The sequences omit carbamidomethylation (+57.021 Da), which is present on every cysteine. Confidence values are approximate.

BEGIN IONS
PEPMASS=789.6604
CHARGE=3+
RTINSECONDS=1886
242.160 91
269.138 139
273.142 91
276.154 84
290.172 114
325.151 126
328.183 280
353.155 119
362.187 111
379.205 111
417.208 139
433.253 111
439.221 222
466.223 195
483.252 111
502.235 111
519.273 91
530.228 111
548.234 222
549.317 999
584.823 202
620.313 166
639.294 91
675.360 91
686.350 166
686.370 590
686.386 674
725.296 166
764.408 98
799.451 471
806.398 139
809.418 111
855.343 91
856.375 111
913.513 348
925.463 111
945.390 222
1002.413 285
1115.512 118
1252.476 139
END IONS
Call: MTLSDPSEM[Oxidation]DELM[Oxidation]SEEAYEK
Conf.: high, 90%
Modifications: oxidation on M9 and oxidation on M13
Elemental formula: C96H151N21O42S3
Bond coverage: 6 of 19
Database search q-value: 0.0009
Source protein: Glycine cleavage system H protein, mitochondrial (Gcsh, Q91WK5)
Taxon: Mus musculus
Order not shown by the fragments: M1-D5, P6-E11, M13-E15, E16-A17, E19-K20
Assigned peaks: 276.15: y2, 439.22: y3, 530.23: b5-H2O, 548.23: b5, 639.29: y5, 1002.41: y8, 1115.51: y9, 1252.48: b11

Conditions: The sample is from Mus musculus. Conditions of this sample: run type: fraction series; material: cardiac mitochondria; extract: SDS-PAGE in-gel tryptic digest. Cleaved with trypsin. The instrument was TripleTOF 5600.